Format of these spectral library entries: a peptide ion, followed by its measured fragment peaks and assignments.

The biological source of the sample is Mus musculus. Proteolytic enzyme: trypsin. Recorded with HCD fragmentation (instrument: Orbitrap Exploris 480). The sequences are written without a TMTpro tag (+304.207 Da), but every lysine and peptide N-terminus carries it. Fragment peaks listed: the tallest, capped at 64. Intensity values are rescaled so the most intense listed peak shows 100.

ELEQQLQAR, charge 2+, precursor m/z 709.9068
120.08 14;
136.08 7;
158.09 7 (y1-17);
159.09 21;
162.66 5;
175.12 41 (y1);
204.53 5;
230.17 6;
233.18 8;
240.10 5;
248.20 5;
262.15 53;
267.29 5;
269.13 5;
305.22 12 (intact tag);
344.17 6;
377.18 5;
383.60 5;
388.29 7;
393.20 10;
401.86 5;
406.27 6 (a1);
434.26 10 (b1);
450.26 6;
451.32 21;
464.26 6;
534.29 17;
547.35 10 (b2);
576.29 7;
581.58 5;
606.36 6;
615.37 5 (y5);
623.83 7;
632.34 9;
633.36 10;
676.39 13 (b3);
681.88 6;
692.32 100;
692.85 7;
701.36 6;
743.42 14 (y6);
785.42 10;
786.42 16;
804.45 11 (b4);
821.48 7;
843.50 5;
869.18 6;
884.49 8;
885.49 26;
932.51 12 (b5);
985.55 24 (y8);
1088.38 6;
1120.73 6;
1157.63 8;
1187.63 8;
1240.64 15;
1241.64 16;
1244.65 6;
1256.67 29;
1257.67 92;
1263.66 22;
1264.68 21;
1279.09 5;
1286.66 11
Match probability: 99%

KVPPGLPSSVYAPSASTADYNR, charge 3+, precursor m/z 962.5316
136.08 9 (Imm-Y);
175.12 16 (y1);
185.09 8 (PS internal);
230.17 19;
232.18 7;
233.18 11;
236.10 8;
254.11 14 (PSS-18 internal);
272.13 8 (PSS internal);
305.22 24 (intact tag);
337.23 13;
340.20 10;
353.18 9;
365.22 12 (PPGL internal);
369.26 17 (b1^2);
371.17 7;
376.29 10;
388.29 19;
399.17 11;
404.28 19;
404.80 7;
418.80 46 (b2^2);
451.32 38;
452.23 40 (y3);
475.32 9;
520.32 8;
544.36 35 (b5^2);
563.35 10;
564.41 14;
586.91 24;
589.41 7;
600.91 61 (b6^2);
619.89 10;
675.46 8;
676.45 9;
692.95 13 (b8^2);
722.47 7;
727.46 24 (b9-18^2);
736.46 24 (b9^2);
736.52 8;
737.52 60 (b1);
739.34 7 (y6);
776.99 14 (b10-18^2);
786.00 12 (b10^2);
808.60 11 (a2);
826.37 10 (y7);
836.59 63 (b2);
867.53 7 (b11^2);
897.41 9 (y8);
932.02 11;
984.44 17 (y9);
1025.50 12 (y20^2);
1064.48 9 (y10-17);
1081.50 100 (y10);
1152.53 45 (y11);
1200.80 21 (b6);
1315.60 52 (y12);
1414.67 8 (y13);
1588.73 10 (y15);
1685.78 47 (y16);
1764.00 16;
1766.00 17;
1768.01 28;
2050.00 14 (y20)
Match probability: 99%

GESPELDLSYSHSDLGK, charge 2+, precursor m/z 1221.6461
175.12 5;
230.17 4;
233.18 2;
305.22 3 (intact tag);
362.24 6 (b1);
451.32 3 (y1);
490.25 2;
491.28 3 (b2);
508.35 4 (y2);
544.38 5;
550.32 2 (a3);
572.38 9;
578.31 5 (b3);
621.43 3 (y3);
656.32 3;
712.47 1;
736.46 1 (y4);
740.47 5;
767.39 2;
804.41 2 (b5);
811.51 7;
812.51 8;
823.49 2 (y5);
824.49 3;
887.46 2;
941.48 1;
960.55 3 (y6);
992.53 2;
1032.52 4 (b7);
1047.58 3 (y7);
1095.09 2;
1143.12 2;
1146.62 1;
1150.63 1;
1151.13 2;
1152.13 3;
1159.14 1;
1164.14 4;
1164.63 10;
1172.64 5;
1173.14 100;
1182.15 14;
1211.65 1;
1213.14 2;
1233.64 1;
1377.68 1;
1378.68 2;
1410.76 2 (y10);
1411.77 2 (y10 isotope);
1473.74 1;
1491.75 2;
1492.75 3;
1516.75 2;
1517.75 3;
1533.77 3;
1661.96 2;
1731.89 1;
1755.87 2;
1773.91 2;
1822.86 2;
1865.98 2;
2171.14 2;
2282.14 1;
2283.15 2
Match probability: 99%